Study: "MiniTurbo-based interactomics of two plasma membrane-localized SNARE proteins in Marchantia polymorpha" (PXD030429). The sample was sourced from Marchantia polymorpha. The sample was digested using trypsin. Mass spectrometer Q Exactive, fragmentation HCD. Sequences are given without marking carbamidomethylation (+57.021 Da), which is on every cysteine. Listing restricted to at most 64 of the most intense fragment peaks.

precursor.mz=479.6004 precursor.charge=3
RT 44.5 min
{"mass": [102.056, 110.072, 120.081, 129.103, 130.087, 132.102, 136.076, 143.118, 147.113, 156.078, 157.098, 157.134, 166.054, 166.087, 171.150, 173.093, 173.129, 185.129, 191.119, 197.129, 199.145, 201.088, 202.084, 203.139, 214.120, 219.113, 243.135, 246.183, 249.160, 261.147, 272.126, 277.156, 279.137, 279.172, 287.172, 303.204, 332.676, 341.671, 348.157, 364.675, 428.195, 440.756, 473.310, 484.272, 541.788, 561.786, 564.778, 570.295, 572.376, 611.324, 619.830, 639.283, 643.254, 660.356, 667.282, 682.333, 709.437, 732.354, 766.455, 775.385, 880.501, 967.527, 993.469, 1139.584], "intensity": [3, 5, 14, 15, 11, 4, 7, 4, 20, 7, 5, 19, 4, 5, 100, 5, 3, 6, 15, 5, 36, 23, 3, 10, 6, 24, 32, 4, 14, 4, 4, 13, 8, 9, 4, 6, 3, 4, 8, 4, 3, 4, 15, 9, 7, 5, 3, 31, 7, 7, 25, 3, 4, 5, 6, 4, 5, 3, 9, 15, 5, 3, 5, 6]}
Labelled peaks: 110.072 [imm. H], 129.103 [y1-H2O], 130.087 [y1-NH3], 147.113 [y1], 157.098 [internal VG], 171.150 [a2], 199.145 [b2], 202.084 [internal SN], 246.183 [y2], 272.126 [internal VGD], 303.204 [y3], 440.756 [y9^2], 473.310 [y5], 484.272 [y10^2], 541.788 [y11^2], 561.786 [y12-NH3^2], 570.295 [y12^2], 572.376 [y6], 619.830 [y13^2], 660.356 [y14-H2O^2], 709.437 [y7], 766.455 [y8], 880.501 [y9], 967.527 [y10], 1139.584 [y12]
Leading candidate: VVVGDSNGHVGLGVK
Confidence: near certain, 99%
Modifications: none | Molecular formula: C62H105N19O20 | Theoretical neutral mass: 1435.7783 Da | Precursor error: +0.7 ppm | Backbone bonds with an ion: 12 of 14 | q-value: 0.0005 | Termini: one end was not made by the enzyme | Order not shown by the fragments: G11-L12